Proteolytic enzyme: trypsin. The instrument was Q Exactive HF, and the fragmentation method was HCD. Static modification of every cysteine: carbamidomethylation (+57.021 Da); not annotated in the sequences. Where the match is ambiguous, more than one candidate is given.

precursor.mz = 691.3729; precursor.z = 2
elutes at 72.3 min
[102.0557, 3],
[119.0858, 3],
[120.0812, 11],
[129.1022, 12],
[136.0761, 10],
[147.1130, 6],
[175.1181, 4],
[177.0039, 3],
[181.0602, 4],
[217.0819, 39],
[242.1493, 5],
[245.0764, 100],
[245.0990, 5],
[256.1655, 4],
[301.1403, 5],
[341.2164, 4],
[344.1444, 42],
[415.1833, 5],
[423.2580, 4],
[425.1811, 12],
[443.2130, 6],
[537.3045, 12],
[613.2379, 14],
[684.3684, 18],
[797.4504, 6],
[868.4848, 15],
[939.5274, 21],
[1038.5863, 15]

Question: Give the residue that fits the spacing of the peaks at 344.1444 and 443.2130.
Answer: The gap amounts to 99.0686; the matching residue is valine (V) at residue mass 99.0684.

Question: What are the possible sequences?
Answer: DEVVAAIFNYLK 0.99

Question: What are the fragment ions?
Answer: 147.1130 [y(1)]; 423.2580 [y(3)]; 537.3045 [y(4)]; 684.3684 [y(5)]; 797.4504 [y(6)]; 868.4848 [y(7)]; 939.5274 [y(8)]; 1038.5863 [y(9)]; 245.0764 [b(2)]; 344.1444 [b(3)]; 443.2130 [b(4)]; 129.1022 [y(1)-H2O]; 217.0819 [a(2)]; 242.1493 [internal-VAA]; 256.1655 [internal-AAI]; 341.2164 [internal-VVAA]; 425.1811 [internal-FNY]; 102.0557 [imm. E]; 120.0812 [imm. F]; 136.0761 [imm. Y]

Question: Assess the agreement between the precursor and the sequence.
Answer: +1.7 ppm, based on a calculated m/z of 691.3717.

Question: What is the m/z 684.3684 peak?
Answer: Identity of m/z 684.3684: y(5) - the last 5 residues (FNYLK), charge 1+.

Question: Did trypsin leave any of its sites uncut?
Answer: There are none.

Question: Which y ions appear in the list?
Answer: y1, y3, y4, y5, y6, y7, y8 and y9.